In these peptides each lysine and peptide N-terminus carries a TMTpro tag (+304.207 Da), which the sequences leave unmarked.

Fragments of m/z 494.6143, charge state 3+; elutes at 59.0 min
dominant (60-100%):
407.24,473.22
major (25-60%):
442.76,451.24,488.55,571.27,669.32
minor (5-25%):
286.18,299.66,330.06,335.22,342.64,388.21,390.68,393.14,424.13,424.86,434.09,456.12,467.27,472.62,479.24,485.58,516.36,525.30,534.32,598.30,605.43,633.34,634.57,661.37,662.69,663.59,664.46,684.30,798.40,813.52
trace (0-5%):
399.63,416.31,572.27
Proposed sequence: EHIEAM(ox)K
Confidence in the match: 0.99
Modifications: oxidation on M6; Chemical formula: C52[13C]14H110N12[15N]4O19S; Mass error: +0.4 ppm; Share of listed intensity explained: 63%; Backbone bonds with an ion: 5 of 6; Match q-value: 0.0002; Order taken from the database: E1-H2
Interpreted peaks: y1 +K (451.24); y2 +M(ox) (598.30); y2²⁺ (299.66); y3 +A (669.32); y3²⁺ (335.22); y4 +E (798.40); y4²⁺ (399.63); y5²⁺ +I (456.12); b2 +EH (571.27); b2²⁺ (286.18); b3 +I (684.30); b3²⁺ (342.64); b4 +E (813.52); b4²⁺ (407.24); b5²⁺ +A (442.76); b6²⁺ +M(ox) (516.36); y4-H2O²⁺ (390.68); precursor-H2O³⁺ (488.55); b2+i (572.27)

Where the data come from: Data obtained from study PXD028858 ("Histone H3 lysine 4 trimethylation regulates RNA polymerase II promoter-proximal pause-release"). The biological material was derived from Mus musculus. The sample: strain: E14 embryonic stem cells, DPY30-mAID; material: cells; extract: immunoprecipitate; mixed conditions: vehicle (DMSO) 0 h and auxin 8 h; anti-RNA polymerase II and IgG control pull-downs. The digest was prepared with trypsin. For these measurements the instrument was Orbitrap Fusion Lumos and fragmentation was done by CID. Low-resolution MS/MS; allow 0.5 m/z on fragment masses.